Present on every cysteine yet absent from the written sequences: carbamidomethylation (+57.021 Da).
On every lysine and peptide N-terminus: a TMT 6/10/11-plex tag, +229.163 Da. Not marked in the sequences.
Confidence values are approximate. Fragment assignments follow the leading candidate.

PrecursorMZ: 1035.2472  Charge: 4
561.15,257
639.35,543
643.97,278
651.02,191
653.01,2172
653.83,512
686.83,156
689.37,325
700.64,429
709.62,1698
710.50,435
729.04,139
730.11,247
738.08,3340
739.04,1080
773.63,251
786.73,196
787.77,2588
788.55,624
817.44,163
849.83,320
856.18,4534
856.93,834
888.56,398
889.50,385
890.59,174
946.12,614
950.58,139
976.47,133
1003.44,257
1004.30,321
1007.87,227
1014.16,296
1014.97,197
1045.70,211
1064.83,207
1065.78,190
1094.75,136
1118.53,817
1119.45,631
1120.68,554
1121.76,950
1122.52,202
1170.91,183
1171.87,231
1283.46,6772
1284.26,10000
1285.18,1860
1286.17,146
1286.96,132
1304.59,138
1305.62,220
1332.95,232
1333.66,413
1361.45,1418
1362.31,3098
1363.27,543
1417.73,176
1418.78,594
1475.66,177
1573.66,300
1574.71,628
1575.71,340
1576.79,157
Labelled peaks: 1014.16: y17^2+, 1064.83: y18^2+ +T, 1283.46: y22^2+, 856.18: y22^3+, 1332.95: y23^2+ +V, 1361.45: y24^2+ +G, 561.15: b3 +EAM, 689.37: b4 +Q, 888.56: b6 +QA, 1003.44: b7 +D, 1118.53: b8 +D, 653.01: b9^2+ +W, 709.62: b10^2+ +L, 738.08: b11^2+ +G, 1573.66: b12 +V, 787.77: b12^2+, 1119.45: b8 iso1
Peptide matches:
- EAMQQADDWLGVPQVITPEEIIHPDVDEHSVM[Oxidation]TY (prob. 80%)
- something unlisted (prob. 20%)

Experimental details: Organism: Homo sapiens. Sample conditions: fraction: 18. Protein digestion was performed with trypsin. Acquisition details: instrument Orbitrap Fusion Lumos, fragmentation CID. Fragment tolerance: 0.5 m/z.